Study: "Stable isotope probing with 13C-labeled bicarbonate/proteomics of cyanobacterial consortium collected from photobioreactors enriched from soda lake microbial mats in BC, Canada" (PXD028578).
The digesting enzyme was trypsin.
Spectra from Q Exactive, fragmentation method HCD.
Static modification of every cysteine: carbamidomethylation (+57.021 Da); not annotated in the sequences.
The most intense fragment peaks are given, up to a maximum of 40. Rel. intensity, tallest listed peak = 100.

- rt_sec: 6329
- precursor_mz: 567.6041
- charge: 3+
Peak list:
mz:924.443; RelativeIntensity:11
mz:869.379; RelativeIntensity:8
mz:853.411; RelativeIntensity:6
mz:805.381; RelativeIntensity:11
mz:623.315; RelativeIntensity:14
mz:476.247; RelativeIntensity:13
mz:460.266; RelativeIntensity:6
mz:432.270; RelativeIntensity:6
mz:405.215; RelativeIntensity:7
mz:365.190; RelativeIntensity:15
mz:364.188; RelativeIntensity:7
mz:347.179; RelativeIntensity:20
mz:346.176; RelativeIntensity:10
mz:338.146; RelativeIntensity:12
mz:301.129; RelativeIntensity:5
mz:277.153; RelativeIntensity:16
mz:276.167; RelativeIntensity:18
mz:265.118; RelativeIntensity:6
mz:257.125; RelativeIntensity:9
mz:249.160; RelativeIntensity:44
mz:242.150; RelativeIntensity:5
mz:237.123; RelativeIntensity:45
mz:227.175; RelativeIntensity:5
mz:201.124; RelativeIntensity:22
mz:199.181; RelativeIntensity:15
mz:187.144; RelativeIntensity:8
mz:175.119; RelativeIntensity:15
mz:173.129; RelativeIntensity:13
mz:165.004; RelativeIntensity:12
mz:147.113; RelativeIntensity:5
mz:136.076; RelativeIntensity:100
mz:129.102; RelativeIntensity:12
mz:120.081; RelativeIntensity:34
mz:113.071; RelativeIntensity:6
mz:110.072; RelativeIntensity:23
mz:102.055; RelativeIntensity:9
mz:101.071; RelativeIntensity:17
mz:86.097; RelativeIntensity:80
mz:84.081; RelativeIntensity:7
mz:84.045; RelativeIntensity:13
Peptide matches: {"YLAEHYATEFAETR": 0.99}
PTMs: none | Molecular formula: C77H109N19O25 | Error: +3.7 ppm | Matched intensity: 60% | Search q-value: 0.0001 | Precursor neutral mass: 1699.790 Da
Fragment assignments:
84.045,imm. E-H2O
86.097,imm. L/I
102.055,imm. E
110.072,imm. H
120.081,imm. F
136.076,imm. Y
175.119,y1
249.160,a2
276.167,y2
277.153,b2
301.129,internal HY
338.146,internal AEH
476.247,y4
623.315,y5
853.411,y7
924.443,y8